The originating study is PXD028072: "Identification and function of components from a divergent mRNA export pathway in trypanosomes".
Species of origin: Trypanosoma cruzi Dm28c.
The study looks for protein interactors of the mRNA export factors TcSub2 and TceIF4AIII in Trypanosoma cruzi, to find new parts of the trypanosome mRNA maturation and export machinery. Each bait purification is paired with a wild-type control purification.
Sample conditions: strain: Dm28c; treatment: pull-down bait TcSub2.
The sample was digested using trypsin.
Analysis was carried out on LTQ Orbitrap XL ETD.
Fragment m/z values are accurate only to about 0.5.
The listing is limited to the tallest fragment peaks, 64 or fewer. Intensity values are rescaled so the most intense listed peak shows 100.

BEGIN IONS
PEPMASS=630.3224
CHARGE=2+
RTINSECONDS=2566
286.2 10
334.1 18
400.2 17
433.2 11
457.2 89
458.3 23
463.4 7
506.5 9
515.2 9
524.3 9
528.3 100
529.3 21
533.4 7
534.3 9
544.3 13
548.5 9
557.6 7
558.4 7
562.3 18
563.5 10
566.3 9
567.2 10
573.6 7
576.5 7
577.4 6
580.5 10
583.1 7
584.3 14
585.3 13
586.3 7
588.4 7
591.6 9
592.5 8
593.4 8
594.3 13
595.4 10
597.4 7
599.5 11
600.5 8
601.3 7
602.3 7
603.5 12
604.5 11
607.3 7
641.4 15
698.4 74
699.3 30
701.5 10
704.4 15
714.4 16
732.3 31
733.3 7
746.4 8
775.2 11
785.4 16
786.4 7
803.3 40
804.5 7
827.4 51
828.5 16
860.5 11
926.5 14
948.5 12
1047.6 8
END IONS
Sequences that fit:
1) FGEVEGIAGPQR (confident)
PTMs: none | Calculated monoisotopic mass: 1258.6306 Da | Precursor mass error: -0.3 ppm | Matched intensity: 64% | Cleavages seen: 7 of 11 | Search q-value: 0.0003 | Observed mass: 1258.630 Da | Order taken from the database: F1-E3, P10-R12
Fragment annotation: {"334.1": "b3", "400.2": "y3", "433.2": "b4", "457.2": "y4", "458.3": "y4 M+1", "528.3": "y5", "529.3": "y5 M+1", "534.3": "a5", "544.3": "b5-H2O", "562.3": "b5", "641.4": "y6", "698.4": "y7", "699.3": "y7 M+1", "714.4": "b7-H2O", "732.3": "b7", "733.3": "b7 M+1", "785.4": "b8-H2O", "803.3": "b8", "804.5": "b8 M+1", "827.4": "y8", "828.5": "y8 M+1", "860.5": "b9", "926.5": "y9"}